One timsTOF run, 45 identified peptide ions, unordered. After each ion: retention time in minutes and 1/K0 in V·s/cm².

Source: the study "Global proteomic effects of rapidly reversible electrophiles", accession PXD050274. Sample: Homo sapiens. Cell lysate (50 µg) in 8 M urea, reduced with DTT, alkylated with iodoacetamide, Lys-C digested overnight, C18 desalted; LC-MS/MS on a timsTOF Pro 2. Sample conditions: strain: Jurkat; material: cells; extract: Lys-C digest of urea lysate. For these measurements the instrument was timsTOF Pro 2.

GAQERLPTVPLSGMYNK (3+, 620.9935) RT 32.8 min; 1/K0 = 0.793
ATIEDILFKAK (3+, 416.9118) RT 38.1 min; 1/K0 = 0.719
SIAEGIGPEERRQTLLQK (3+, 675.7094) RT 25.6 min; 1/K0 = 0.876
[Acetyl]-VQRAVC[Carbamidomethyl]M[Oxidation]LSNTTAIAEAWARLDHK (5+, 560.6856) RT 36.7 min; 1/K0 = 0.833
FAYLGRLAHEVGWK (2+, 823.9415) RT 35.4 min; 1/K0 = 1.100
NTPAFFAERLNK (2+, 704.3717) RT 29.9 min; 1/K0 = 0.970
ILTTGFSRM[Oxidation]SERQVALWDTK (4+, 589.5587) RT 31.9 min; 1/K0 = 0.861
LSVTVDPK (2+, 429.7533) RT 24.1 min; 1/K0 = 0.763
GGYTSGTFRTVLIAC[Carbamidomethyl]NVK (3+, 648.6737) RT 33.0 min; 1/K0 = 0.905
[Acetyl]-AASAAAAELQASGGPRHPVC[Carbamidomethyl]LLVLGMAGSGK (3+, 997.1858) RT 42.7 min; 1/K0 = 1.116
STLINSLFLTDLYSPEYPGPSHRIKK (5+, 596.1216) RT 41.0 min; 1/K0 = 0.796
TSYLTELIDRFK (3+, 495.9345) RT 44.6 min; 1/K0 = 0.762
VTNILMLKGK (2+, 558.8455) RT 28.9 min; 1/K0 = 0.881
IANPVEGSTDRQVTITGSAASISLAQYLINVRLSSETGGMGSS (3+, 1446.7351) RT 48.0 min; 1/K0 = 1.243
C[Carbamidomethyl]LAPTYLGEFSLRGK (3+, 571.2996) RT 36.5 min; 1/K0 = 0.875
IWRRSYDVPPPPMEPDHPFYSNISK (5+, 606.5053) RT 31.7 min; 1/K0 = 0.914
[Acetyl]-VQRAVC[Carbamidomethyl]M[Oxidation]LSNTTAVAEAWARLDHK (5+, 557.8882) RT 30.8 min; 1/K0 = 0.810
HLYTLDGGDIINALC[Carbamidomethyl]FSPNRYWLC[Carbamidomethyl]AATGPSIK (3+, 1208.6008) RT 47.7 min; 1/K0 = 1.146
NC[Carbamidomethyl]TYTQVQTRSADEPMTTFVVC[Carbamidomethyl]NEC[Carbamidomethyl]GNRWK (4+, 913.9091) RT 32.3 min; 1/K0 = 1.044
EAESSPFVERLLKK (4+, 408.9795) RT 31.5 min; 1/K0 = 0.708
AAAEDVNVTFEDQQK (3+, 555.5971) RT 27.0 min; 1/K0 = 0.786
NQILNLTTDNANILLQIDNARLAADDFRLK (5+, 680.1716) RT 47.2 min; 1/K0 = 0.903
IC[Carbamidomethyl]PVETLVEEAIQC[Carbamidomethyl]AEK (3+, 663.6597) RT 52.5 min; 1/K0 = 0.884
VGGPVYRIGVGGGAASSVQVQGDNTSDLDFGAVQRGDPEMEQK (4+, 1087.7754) RT 35.0 min; 1/K0 = 1.100
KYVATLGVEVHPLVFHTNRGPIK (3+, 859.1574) RT 30.5 min; 1/K0 = 1.028
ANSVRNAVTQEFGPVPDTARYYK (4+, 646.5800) RT 30.6 min; 1/K0 = 0.895
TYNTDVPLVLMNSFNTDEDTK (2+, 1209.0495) RT 45.4 min; 1/K0 = 1.254
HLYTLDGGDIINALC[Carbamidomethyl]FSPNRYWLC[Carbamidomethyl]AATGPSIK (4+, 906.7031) RT 47.7 min; 1/K0 = 1.047
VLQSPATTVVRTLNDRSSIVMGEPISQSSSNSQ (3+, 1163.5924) RT 39.0 min; 1/K0 = 1.101
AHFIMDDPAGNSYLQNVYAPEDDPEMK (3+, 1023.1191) RT 38.3 min; 1/K0 = 1.003
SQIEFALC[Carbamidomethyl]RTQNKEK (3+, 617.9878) RT 24.9 min; 1/K0 = 0.830
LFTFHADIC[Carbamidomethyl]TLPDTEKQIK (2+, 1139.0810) RT 35.3 min; 1/K0 = 1.227
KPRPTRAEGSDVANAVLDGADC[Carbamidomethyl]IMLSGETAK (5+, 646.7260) RT 37.0 min; 1/K0 = 0.908
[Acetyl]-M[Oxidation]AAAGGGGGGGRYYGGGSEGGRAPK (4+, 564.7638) RT 13.7 min; 1/K0 = 0.842
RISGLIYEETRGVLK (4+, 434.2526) RT 31.5 min; 1/K0 = 0.735
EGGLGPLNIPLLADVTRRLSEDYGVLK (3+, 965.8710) RT 53.6 min; 1/K0 = 1.009
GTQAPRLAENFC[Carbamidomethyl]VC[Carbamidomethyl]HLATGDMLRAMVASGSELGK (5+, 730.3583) RT 42.0 min; 1/K0 = 0.906
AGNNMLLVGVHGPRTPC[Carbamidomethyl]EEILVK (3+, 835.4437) RT 33.9 min; 1/K0 = 0.990
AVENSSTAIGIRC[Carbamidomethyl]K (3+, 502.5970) RT 20.7 min; 1/K0 = 0.778
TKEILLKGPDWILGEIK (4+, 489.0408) RT 40.4 min; 1/K0 = 0.773
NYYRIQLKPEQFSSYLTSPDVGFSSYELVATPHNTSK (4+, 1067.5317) RT 41.5 min; 1/K0 = 1.133
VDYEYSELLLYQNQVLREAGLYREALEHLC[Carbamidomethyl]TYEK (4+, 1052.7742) RT 49.8 min; 1/K0 = 1.131
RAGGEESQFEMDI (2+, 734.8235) RT 33.6 min; 1/K0 = 0.933
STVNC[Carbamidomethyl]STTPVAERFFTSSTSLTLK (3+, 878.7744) RT 38.9 min; 1/K0 = 0.965
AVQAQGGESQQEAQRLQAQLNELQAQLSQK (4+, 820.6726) RT 41.0 min; 1/K0 = 0.984